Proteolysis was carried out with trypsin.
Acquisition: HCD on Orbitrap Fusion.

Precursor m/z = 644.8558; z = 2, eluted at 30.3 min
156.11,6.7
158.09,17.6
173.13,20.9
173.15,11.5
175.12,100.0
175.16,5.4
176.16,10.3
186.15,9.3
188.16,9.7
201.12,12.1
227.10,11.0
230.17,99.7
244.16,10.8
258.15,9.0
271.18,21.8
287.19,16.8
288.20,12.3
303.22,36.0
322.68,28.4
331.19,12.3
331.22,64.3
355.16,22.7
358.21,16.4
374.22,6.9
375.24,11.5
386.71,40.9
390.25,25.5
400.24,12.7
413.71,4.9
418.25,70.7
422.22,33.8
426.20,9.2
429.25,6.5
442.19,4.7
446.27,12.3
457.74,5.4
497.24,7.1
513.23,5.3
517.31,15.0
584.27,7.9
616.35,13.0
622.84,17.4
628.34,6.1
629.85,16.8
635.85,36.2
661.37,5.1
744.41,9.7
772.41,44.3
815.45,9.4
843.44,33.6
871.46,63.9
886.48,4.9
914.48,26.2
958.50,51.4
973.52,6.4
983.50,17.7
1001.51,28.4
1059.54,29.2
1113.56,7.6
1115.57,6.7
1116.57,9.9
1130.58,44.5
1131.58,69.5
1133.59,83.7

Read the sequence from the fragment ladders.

Precursor neutral mass is 1287.697 Da (m/z 644.8558, charge state 2+).

The y ions, taken from the C-terminus, build up from water plus a proton (19.018):
y1 175.12: +156.10 = R
y2 288.20: +113.08 = L/I
y3 375.24: +87.04 = S
y4 446.27: +71.03 = A
y5 517.31: +71.04 = A
y? 871.46: +354.15 = a stretch that the mass alone does not identify
y? 958.50: +87.04 = S
MH+ - last y ion: 330.20 = T with the terminal +229.16

Take a proton (1.007) as the start and read the b series from the N-terminus:
b1 331.22: +330.21 = T with the terminal +229.16
b2 418.25: +87.03 = S
b? 772.41: +354.16 = a stretch that the mass alone does not identify
b? 843.44: +71.03 = A
b? 914.48: +71.04 = A
b? 1001.51: +87.03 = S
Gap between the last b ion and the whole peptide (MH+, less water): 269.18 = tentatively L/I + R, order unknown

Result: [TMT6plex]-TS[354.16 Da]AASLR, incomplete where a mass is shown. L = Leu or Ile.

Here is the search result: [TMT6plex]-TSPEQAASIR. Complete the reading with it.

354.16 = PEQ (calculated 354.154)
Its calculated mass is 1287.699 Da, and the precursor gives 1287.697.

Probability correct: 0.99
Fragment ions: y1-NH3 158.09; internal SI-CO 173.13; y1 175.12; internal SI 201.12; internal PE 227.10; whole tag 230.17; y2-NH3 271.18; y2 288.20; a1 303.22; b1 331.22; internal PEQ 355.16; y3-NH3 358.21; y3 375.24; a2 390.25; b2-H2O 400.24; b2 418.25; internal PEQA 426.20; y4-NH3 429.25; internal SPEQ 442.19; y4 446.27; internal PEQAA 497.24; y5 517.31; internal PEQAAS 584.27; y6-NH3 628.34; precursor-H2O++ 635.85; a5 744.41; b5 772.41; a6 815.45; b6 843.44; y8 871.46; a7 886.48; b7 914.48; y9 958.50; a8 973.52; b8-H2O 983.50; b8 1001.51